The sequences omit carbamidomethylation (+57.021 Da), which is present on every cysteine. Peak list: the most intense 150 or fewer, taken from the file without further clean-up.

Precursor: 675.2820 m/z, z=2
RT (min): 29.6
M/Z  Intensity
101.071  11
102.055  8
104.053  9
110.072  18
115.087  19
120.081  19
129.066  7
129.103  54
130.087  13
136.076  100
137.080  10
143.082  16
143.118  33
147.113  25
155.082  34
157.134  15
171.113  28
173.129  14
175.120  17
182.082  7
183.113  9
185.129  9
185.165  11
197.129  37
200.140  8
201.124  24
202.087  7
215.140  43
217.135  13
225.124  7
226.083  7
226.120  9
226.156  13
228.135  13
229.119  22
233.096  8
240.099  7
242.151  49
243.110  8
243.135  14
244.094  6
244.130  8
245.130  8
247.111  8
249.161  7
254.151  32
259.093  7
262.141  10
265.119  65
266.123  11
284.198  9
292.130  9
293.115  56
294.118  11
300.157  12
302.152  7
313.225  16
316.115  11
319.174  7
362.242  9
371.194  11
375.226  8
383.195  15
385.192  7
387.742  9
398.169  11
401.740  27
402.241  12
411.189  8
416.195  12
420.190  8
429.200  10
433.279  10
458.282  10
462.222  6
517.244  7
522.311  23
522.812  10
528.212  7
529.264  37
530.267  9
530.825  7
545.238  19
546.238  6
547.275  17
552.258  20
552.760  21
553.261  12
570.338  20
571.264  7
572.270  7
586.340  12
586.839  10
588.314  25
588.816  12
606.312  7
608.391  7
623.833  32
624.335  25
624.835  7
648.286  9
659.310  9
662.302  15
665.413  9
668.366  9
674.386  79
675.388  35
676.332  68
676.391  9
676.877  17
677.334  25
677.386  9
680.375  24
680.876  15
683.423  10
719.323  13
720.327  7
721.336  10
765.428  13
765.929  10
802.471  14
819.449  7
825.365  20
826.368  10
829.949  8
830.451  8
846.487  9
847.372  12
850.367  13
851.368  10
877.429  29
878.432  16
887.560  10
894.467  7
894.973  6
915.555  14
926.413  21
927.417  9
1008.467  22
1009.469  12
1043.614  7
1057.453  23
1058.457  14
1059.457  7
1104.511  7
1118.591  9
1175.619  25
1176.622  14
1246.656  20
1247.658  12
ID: YEMTYDGDIDK - very high
Formula: C58H84N12O23S
Calculated monoisotopic mass: 1348.5493 Da
Intensity explained: 24%
Bond coverage: 8 of 10
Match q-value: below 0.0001
Precursor neutral mass: 1348.549 Da
Assignments:
- Imm-Y, 136.076
- a2, 265.119
- b2, 293.115
- y1-18, 129.103
- y5-18, 529.264
- y1, 147.113
- y9, 1057.453
- y8, 926.413
- y7, 825.365
- y5, 547.275
- y6, 662.302
- y9 iso1, 1058.457
- y1-17, 130.087
- a2 iso1, 266.123
- b2 iso1, 294.118
- y2, 262.141
- y7 iso1, 826.368
- Imm-Y iso1, 137.080
- y8 iso1, 927.417
- y5-18 iso1, 530.267
- Imm-M, 104.053
- Imm-E, 102.055
- y3, 375.226
- y2-18, 244.130
- y9 iso2, 1059.457

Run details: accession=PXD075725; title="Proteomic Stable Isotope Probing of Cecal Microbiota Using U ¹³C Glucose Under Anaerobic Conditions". Sample details: organism: mouse cecal microbiota; treatment: 100% U-13C glucose labelling; medium: deoxygenated M9 medium with 0.3 g/L sodium thioglycolate; setting: anaerobic incubation. Proteolysis was carried out with trypsin. The peptide ions were fragmented by HCD; the mass spectrometer was Orbitrap Fusion Lumos.